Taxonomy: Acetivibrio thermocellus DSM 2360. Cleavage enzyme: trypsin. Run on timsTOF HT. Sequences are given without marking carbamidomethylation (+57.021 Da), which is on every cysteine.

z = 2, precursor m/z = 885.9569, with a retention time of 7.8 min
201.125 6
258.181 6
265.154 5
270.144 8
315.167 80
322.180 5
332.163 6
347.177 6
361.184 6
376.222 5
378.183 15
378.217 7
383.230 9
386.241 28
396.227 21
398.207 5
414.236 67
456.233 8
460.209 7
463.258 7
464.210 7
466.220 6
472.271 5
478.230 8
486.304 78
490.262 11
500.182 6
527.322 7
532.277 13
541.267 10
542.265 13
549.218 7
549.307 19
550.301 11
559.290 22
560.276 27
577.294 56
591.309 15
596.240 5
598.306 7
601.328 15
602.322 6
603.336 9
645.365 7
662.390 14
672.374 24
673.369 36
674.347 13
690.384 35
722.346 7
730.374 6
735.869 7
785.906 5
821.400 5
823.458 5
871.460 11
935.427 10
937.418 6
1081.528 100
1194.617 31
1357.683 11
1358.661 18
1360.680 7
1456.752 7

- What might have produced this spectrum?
  SLNVYLPYGYDPNKK
Probability: 99%

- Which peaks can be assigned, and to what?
  201.125	b2
258.181	y2-NH3
315.167	b3
376.222	int. VYL
386.241	a4
396.227	b4-H2O
414.236	b4
486.304	y4
541.267	y9++
549.307	a5
559.290	b5-H2O
560.276	b5-NH3
577.294	b5
596.240	int. PYGYD
601.328	y5
662.390	a6
672.374	b6-H2O
673.369	b6-NH3
690.384	b6
785.906	y13++
821.400	y7
1081.528	y9
1194.617	y10
1357.683	y11
1456.752	y12

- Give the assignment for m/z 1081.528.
  The ion y9 accounts for m/z 1081.528: the last 9 residues (PYGYDPNKK), charge 1+.

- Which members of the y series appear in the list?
  y4, y5, y7, y9, y10, y11, y12 and y13.

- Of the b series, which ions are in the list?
  b2, b3, b4, b5 and b6.